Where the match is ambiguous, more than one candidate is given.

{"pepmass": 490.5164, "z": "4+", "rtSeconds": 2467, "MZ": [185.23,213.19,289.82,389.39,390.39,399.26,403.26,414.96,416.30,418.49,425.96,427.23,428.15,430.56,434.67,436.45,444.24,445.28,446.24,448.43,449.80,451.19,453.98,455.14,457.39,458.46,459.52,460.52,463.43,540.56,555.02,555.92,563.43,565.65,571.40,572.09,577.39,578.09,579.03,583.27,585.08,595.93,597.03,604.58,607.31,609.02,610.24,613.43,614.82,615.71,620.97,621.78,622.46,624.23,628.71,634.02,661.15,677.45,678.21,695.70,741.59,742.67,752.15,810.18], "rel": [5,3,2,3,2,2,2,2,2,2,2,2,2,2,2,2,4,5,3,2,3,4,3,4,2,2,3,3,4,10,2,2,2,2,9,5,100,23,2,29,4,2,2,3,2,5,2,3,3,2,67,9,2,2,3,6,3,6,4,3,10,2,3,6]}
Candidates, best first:
  VLQHGASSQRPDLIYFK, probability 0.99
PTMs: none; Elemental formula: C89H139N25O25; Monoisotopic mass: 1958.0374 Da; Backbone bonds with an ion: 6 of 16; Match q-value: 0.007; Neutral mass: 1958.036 Da; Residues the ladder does not order: G5-A6, S7-I14, Y15-K17
Labelled peaks:
| m/z | ion |
|---|---|
| 577.39 | y15-H2O+++ or y15-NH3+++ |
| 620.97 | y16+++ |
| 583.27 | y15+++ |
| 540.56 | y14+++ |
| 741.59 | y13++ |
| 677.45 | y11++ |
| 185.23 | a2+ |
| 213.19 | b2+ |
| 457.39 | y3+ |

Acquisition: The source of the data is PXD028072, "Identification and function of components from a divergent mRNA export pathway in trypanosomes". The biological source of the sample is Trypanosoma cruzi Dm28c. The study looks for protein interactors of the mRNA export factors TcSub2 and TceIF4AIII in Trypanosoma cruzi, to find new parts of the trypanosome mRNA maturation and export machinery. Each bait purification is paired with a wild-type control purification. Recorded for this sample: strain: Dm28c; treatment: pull-down bait TcSub2. Digestion: trypsin. Instrument = LTQ Orbitrap XL ETD. Fragment masses are of low resolution, good to about 0.5 m/z.